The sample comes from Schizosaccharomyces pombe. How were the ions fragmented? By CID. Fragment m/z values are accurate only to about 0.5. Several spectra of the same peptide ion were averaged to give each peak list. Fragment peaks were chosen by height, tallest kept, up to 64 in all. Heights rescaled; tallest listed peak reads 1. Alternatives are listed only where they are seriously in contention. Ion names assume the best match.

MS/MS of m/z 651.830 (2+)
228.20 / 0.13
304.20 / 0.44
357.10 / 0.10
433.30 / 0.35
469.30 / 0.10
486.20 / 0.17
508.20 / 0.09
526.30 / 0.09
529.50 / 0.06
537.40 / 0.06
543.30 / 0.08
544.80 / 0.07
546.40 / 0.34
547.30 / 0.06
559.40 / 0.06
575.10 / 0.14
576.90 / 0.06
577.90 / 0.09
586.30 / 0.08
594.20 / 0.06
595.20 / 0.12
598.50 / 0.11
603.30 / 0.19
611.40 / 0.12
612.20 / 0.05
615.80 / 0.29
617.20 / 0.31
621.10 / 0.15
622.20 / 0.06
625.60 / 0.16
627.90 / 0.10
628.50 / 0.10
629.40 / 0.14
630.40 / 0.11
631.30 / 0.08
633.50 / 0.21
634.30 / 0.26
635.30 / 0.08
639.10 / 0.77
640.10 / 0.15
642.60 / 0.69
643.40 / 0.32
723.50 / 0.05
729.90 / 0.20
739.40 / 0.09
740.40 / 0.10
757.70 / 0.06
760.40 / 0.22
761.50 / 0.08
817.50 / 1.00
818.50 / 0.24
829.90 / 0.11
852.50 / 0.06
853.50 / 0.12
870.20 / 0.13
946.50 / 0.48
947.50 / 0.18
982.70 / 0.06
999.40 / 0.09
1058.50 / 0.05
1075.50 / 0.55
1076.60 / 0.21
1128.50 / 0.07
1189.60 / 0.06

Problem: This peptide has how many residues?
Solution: Its length is 11 residues.

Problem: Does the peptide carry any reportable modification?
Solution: None.

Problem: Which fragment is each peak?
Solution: {"817.50": "y7", "642.60": "parent-H2O++", "1075.50": "y9", "946.50": "y8", "304.20": "y2", "433.30": "y3", "546.40": "y4", "818.50": "y7 isotope", "760.40": "y6", "1076.60": "y9 isotope", "947.50": "y8 isotope", "486.20": "b4", "228.20": "b2", "853.50": "b8-NH3", "469.30": "b4-NH3", "357.10": "b3", "740.40": "b7-NH3", "739.40": "b7-H2O", "526.30": "b5-NH3", "999.40": "b9", "761.50": "y6 isotope", "543.30": "b5", "586.30": "y10-H2O++", "1128.50": "b10", "547.30": "y4 isotope", "852.50": "b8-H2O", "1189.60": "y10", "1058.50": "y9-NH3"}

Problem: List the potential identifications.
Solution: LNEEGITLEER
Reliability: 99%
Could also be: none close

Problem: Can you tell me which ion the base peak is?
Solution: You are looking at y7 at m/z 817.50, which corresponds to the last 7 residues (GITLEER), charge 1+.

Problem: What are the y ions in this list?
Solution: y2, y3, y4, y6, y7, y8, y9 and y10.